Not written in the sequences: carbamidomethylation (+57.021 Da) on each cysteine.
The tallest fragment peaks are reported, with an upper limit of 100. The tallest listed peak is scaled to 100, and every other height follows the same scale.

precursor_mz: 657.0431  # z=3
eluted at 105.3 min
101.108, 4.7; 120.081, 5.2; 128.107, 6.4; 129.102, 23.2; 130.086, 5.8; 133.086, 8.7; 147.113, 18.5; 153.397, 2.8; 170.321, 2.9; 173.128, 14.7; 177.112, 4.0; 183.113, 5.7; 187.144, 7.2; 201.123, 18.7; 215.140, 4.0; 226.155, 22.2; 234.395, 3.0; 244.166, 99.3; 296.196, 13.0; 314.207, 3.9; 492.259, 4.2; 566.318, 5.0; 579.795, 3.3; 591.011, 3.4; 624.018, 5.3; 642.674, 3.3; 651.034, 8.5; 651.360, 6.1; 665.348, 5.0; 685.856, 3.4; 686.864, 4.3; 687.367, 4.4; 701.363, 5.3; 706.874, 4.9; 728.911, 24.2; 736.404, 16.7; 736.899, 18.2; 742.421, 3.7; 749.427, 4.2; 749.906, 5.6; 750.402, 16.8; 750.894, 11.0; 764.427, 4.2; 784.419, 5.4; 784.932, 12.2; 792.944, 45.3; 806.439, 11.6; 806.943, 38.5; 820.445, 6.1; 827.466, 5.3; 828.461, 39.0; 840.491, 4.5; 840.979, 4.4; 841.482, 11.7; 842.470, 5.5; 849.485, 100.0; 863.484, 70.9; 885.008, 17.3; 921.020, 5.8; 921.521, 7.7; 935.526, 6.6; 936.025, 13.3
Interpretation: VTLVK[GG]VGGEVVIECKPK
Reliability: low
Close rivals: VTLVKVGGEVVIECK[GG]PK (very low)
Positional isomers that this scan does not fully resolve.
Protein: Contactin-4 (CNTN4, Q8IWV2) | Residues: 416-432 | Organism: Homo sapiens | Measured neutral mass: 1968.107 Da
Peak annotations for the first candidate: 101.108 = immonium K, 129.102 = y1-H2O, 130.086 = y1-NH3, 147.113 = y1, 173.128 = a2, 183.113 = b2-H2O, 201.123 = b2, 226.155 = y2-H2O, 244.166 = y2, 296.196 = b3-H2O, 314.207 = b3, 624.018 = y16³⁺, 651.034 = p-H2O³⁺, 828.461 = y14²⁺, 863.484 = b15²⁺, 885.008 = y15²⁺, 935.526 = y16²⁺, 936.025 = y16²⁺ iso1

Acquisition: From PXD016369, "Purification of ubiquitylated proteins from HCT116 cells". Sample: Homo sapiens. Digestion enzyme: trypsin. The spectra were recorded on Q Exactive.